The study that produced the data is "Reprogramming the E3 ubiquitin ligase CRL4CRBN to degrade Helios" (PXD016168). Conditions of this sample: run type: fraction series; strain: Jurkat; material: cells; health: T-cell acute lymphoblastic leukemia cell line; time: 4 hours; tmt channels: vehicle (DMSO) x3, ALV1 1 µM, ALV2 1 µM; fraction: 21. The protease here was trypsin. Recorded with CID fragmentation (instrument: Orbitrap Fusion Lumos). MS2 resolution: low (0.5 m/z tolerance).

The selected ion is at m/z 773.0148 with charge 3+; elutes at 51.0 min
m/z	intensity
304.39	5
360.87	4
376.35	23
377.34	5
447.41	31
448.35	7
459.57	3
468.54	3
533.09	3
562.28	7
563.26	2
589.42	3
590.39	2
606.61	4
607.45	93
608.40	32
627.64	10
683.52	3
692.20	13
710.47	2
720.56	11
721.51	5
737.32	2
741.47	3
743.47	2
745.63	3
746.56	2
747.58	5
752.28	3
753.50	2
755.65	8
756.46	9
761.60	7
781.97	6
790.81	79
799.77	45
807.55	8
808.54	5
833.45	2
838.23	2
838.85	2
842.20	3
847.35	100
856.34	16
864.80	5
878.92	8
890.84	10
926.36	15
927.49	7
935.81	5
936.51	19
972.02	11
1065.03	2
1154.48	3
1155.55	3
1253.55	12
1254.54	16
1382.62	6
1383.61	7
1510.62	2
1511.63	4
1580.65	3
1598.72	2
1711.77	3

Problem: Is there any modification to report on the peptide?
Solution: Yes, it is modified: acetylation on the N-terminus, oxidation on M1, carbamidomethylation on C15 and a TMT 6/10/11-plex tag on K17.

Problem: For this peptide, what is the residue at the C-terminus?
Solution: K = lysine.

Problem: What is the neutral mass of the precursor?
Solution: 2316.023 Da, which is the difference m/z − 1.00728 multiplied by 3.

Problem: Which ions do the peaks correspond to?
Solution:
- y1, 376.35
- y2, 447.41
- y3, 607.45
- y3(2+), 304.39
- y4, 720.56
- y4(2+), 360.87
- y5, 807.55
- y6(2+), 468.54
- y7(2+), 533.09
- y13(2+), 878.92
- b4, 562.28
- b9, 1154.48
- b10, 1253.55
- b10(2+), 627.64
- b11, 1382.62
- b11(2+), 692.20
- b12, 1510.62
- b12(2+), 755.65
- b13(2+), 799.77
- b14(2+), 856.34
- y3-H2O, 589.42
- b13-NH3, 1580.65
- y1 M+1, 377.34
- y2 M+1, 448.35
- b4 M+1, 563.26
- y3 M+1, 608.40
- y4 M+1, 721.51
- y5 M+1, 808.54

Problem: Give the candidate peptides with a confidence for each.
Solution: (+42.01)-M(+15.99)ENEPDHENVEQSLC(+57.02)AK(+229.16) [very strong, 99%]

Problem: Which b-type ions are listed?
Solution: b4, b9, b10, b11, b12, b13 and b14.

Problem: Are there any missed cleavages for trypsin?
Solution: No, none.

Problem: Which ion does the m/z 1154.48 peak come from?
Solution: mz=1154.48; ion=b9; description=the first 9 residues (MENEPDHEN), charge 1+

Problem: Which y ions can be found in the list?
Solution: y1, y2, y3, y4, y5, y6, y7 and y13.